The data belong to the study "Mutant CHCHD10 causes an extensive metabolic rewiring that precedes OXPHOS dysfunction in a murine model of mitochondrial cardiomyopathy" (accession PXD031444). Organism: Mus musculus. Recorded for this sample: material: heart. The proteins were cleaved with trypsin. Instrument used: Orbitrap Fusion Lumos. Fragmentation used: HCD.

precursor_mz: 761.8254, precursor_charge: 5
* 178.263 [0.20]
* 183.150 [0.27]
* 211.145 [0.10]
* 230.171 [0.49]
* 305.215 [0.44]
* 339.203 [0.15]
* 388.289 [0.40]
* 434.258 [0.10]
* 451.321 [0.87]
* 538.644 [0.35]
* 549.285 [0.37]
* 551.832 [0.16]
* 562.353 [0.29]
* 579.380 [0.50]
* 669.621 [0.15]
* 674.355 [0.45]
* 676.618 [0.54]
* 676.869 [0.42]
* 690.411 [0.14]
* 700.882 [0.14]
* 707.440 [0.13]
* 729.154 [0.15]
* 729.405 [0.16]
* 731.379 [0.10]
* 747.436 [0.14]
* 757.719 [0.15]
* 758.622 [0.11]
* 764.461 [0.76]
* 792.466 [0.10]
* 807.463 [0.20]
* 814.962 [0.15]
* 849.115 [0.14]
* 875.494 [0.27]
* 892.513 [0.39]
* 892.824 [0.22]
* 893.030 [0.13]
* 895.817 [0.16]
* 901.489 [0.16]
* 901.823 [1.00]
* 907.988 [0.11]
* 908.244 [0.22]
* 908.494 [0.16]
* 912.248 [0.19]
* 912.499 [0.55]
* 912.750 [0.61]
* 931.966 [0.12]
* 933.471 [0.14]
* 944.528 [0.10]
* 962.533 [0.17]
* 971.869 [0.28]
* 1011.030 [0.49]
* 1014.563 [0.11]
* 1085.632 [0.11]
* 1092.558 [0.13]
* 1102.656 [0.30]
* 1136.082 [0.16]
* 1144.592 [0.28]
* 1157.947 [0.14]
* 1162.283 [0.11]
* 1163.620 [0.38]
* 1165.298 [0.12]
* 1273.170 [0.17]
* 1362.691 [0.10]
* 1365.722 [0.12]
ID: [+304.2071]-EDYK[+304.2071]VRVDEYDYSK[+304.2071]PIQGQQK[+304.2071] [near certain, 99%]
Modifications: a TMTpro tag on the N-terminus, a TMTpro tag on K4, a TMTpro tag on K14 and a TMTpro tag on K21 | Precursor mass error: +1.7 ppm | Bonds covered: 12 of 20
Ion assignments:
internal PI-28	183.150
internal PI	211.145
tag ion	305.215
internal PIQ	339.203
b1	434.258
y1	451.321
b8^3	538.644
b2	549.285
y7^2	551.832
y2-17	562.353
y2	579.380
b11^3	674.355
y3-17	690.411
y3	707.440
y4-17	747.436
b13^3	757.719
y4	764.461
b8^2	807.463
y5-17	875.494
y5	892.513
y10^2	893.030
b14^3	901.823
b16^3	971.869
b11^2	1011.030
b17^3	1014.563
y7-17	1085.632
b12^2	1092.558
y7	1102.656
b13^2	1136.082